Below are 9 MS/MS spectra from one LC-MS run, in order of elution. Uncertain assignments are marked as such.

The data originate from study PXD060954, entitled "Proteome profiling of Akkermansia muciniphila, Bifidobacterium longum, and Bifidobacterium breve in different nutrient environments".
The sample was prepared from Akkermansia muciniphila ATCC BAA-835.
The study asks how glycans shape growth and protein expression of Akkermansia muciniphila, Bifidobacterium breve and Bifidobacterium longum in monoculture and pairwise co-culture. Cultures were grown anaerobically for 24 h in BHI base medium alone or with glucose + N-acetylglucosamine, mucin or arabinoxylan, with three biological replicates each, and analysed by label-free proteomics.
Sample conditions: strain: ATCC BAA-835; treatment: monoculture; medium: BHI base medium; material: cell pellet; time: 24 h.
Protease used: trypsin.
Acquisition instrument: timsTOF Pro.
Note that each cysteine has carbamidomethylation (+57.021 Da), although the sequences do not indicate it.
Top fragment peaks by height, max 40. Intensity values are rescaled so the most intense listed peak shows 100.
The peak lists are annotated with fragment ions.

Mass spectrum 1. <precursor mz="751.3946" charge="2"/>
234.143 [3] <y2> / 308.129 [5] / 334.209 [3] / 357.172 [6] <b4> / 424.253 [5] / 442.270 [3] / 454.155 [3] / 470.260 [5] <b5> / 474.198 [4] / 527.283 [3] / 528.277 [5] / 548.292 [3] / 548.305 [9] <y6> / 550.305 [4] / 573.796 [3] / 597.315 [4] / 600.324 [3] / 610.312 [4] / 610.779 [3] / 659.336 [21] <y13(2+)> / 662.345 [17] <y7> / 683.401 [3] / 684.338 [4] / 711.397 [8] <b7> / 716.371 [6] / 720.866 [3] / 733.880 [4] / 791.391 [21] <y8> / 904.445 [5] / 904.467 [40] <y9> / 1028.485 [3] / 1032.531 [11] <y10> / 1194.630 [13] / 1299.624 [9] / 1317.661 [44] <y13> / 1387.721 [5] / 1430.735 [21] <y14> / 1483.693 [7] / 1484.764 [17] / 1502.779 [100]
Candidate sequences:
* ALN(+0.98)GLQLENGGTVSK - 98%

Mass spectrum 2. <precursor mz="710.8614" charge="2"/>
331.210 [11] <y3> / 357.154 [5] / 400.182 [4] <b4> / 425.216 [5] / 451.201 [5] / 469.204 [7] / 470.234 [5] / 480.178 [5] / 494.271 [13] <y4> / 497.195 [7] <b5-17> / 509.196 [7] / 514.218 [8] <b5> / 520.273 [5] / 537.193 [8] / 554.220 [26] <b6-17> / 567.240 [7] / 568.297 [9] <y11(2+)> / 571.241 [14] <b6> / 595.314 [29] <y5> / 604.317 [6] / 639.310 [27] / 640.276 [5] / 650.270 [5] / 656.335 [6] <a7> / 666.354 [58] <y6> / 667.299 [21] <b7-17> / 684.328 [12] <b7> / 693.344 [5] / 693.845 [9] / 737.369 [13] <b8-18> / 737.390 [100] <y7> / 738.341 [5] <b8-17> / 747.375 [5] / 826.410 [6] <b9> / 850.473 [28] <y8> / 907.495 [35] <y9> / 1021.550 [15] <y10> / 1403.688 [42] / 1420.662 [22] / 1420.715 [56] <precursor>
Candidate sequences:
* VDANNGLAATYGVR - 99%

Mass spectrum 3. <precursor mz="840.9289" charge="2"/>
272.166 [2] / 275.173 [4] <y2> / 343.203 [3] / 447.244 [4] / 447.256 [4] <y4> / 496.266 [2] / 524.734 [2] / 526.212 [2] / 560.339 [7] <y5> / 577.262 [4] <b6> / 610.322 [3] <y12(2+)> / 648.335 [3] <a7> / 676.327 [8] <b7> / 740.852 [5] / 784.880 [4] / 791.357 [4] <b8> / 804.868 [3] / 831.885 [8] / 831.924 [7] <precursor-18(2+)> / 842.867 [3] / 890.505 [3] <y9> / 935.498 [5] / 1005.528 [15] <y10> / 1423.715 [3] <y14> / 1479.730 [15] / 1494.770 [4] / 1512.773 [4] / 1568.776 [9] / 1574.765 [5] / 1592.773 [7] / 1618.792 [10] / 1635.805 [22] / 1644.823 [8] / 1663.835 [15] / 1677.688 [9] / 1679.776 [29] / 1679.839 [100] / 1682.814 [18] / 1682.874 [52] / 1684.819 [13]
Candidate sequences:
* LSGFGDVN(+0.98)SGSVITAQK - 85%

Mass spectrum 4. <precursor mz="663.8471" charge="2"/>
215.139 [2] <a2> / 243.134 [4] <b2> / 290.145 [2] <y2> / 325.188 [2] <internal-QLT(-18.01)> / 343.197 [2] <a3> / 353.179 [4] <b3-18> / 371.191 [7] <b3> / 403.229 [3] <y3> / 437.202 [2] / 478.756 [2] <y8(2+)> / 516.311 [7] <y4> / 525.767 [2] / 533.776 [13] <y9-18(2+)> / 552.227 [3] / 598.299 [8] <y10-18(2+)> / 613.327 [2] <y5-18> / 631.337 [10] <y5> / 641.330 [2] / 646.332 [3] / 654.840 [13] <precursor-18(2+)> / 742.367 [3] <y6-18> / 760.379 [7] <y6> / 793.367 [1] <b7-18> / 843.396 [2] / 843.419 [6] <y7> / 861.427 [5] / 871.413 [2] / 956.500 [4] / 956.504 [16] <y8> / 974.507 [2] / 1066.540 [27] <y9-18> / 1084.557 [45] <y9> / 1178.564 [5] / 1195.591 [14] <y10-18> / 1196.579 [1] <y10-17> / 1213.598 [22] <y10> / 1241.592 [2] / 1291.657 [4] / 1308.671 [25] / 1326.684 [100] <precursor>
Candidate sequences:
* LEQLT(-18.01)EDLLDR - 75%

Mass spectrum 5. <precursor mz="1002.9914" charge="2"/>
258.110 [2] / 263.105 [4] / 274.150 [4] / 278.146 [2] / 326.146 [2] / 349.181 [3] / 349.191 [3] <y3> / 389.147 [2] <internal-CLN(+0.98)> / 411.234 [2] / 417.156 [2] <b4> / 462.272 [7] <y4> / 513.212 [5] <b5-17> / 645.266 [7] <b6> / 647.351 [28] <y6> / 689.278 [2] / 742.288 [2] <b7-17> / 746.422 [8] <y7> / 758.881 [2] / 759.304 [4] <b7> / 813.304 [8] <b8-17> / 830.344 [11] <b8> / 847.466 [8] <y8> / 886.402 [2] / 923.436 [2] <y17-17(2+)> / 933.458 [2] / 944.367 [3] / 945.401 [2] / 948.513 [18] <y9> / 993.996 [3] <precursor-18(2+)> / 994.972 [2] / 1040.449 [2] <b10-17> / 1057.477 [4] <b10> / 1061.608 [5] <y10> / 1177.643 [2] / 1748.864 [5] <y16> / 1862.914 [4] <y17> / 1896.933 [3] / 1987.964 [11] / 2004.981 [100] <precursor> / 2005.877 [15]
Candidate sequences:
* AANCLN(+0.98)NANITTVGQLAMK - 75%
* AAN(+0.98)CLNNANITTVGQLAMK - 15%

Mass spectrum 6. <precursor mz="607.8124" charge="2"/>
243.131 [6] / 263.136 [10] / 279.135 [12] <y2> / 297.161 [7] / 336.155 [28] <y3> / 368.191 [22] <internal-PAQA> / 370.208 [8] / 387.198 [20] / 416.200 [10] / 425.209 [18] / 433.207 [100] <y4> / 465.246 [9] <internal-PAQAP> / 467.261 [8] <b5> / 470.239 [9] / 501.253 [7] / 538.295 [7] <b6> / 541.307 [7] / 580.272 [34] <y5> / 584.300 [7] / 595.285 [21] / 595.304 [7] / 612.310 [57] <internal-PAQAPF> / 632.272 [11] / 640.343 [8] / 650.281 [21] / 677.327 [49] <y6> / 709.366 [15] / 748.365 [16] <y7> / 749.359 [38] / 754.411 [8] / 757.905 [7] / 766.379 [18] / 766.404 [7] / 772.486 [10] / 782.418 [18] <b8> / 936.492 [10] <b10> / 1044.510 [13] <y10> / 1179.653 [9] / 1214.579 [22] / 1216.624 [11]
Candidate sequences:
* GIPAQAPFPGPY - 99%

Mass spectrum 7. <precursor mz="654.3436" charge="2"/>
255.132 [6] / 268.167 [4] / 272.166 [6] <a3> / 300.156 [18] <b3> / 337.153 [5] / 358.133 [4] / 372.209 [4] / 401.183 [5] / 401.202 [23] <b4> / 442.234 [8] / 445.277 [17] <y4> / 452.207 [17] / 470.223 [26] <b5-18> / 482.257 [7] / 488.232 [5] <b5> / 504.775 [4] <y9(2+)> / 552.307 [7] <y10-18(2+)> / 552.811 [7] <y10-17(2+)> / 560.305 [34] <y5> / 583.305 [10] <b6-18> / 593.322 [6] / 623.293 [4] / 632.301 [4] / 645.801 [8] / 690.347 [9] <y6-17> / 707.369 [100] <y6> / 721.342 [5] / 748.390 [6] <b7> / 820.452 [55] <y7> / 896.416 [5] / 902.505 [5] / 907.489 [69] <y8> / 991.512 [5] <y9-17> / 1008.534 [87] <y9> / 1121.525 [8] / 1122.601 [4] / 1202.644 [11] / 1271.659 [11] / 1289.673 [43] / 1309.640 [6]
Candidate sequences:
* DALTSIFN(+0.98)GQIK - 99%

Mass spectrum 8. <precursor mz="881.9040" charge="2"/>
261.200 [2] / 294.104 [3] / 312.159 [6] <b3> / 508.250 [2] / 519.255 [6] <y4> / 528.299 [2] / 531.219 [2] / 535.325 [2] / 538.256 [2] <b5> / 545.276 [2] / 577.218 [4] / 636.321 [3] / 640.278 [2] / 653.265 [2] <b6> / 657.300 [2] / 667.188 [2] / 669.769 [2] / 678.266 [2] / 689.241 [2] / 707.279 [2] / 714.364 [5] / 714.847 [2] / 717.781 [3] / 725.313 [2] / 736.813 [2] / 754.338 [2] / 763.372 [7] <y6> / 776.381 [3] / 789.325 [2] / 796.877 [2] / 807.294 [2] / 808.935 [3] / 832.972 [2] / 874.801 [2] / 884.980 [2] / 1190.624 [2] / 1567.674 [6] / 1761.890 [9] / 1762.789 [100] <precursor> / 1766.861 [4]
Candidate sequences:
* PVDPEDAFEPFGWEK - 65%

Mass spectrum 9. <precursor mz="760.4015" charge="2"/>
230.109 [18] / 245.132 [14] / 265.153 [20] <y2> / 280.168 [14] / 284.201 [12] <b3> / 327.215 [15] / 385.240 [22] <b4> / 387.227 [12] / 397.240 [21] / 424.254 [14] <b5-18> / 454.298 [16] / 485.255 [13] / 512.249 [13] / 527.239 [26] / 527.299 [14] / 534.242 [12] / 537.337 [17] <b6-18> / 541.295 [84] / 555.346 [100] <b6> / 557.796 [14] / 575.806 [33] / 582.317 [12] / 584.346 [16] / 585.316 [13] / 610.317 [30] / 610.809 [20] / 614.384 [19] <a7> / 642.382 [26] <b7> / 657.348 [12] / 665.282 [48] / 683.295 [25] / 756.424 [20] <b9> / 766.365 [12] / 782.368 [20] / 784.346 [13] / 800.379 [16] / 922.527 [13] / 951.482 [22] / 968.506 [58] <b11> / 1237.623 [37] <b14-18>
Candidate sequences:
* VALTGLSGGPDLSSVF - 90%